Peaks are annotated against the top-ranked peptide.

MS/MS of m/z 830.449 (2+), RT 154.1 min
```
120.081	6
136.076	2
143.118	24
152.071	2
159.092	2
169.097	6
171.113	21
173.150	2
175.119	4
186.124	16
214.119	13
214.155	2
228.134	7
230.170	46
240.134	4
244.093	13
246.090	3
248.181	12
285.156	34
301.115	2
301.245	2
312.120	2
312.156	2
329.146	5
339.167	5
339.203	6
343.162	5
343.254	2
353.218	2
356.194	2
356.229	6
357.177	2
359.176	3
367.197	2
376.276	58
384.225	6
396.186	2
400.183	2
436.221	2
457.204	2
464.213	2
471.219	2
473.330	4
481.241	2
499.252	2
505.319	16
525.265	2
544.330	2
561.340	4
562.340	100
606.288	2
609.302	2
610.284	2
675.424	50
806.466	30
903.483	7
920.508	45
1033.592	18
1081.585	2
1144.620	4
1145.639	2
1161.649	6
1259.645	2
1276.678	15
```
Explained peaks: 376.276 = y1; 505.319 = y2; 562.340 = y3; 675.424 = y4; 806.466 = y5; 920.508 = y6; 1033.592 = y7; 1161.649 = y8; 1276.678 = y9; 171.113 = b2; 285.156 = b3; 384.225 = b4; 499.252 = b5; 544.330 = y3-H2O; 903.483 = y6-NH3; 1144.620 = y8-NH3; 1259.645 = y9-NH3; 367.197 = b4-NH3; 481.241 = b5-H2O; 609.302 = b6-H2O; 610.284 = b6-NH3; 143.118 = a2; 356.229 = a4; 186.124 = internal NV-CO; 214.119 = internal NV; 228.134 = internal LN; 244.093 = internal DQ; 246.090 = internal NM; 329.146 = internal NVD; 343.162 = internal VDQ; 356.194 = internal QLN; 357.177 = internal DQL; 359.176 = internal LNM; 457.204 = internal NVDQ; 471.219 = internal DQLN; 230.170 = intact tag
Likeliest peptide: GLNVDQLNMLGEK(tmt)
Reliability: almost certain
Formula: C68[13C]4H123N18[15N]O23S; Theoretical neutral mass: 1658.8864 Da; Bonds covered: 11 of 12; Organism: Homo sapiens; Observed mass: 1658.883 Da

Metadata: Material from Homo sapiens was analysed. Conditions of this sample: material: lung tissue; clinical group: never-smoker lung adenocarcinoma without EGFR or ALK alteration; extract: tryptic peptides, high-pH reversed-phase fraction, global proteome; fraction: 9. Proteolysis: trypsin. Spectra were acquired by HCD fragmentation; the instrument was Q Exactive.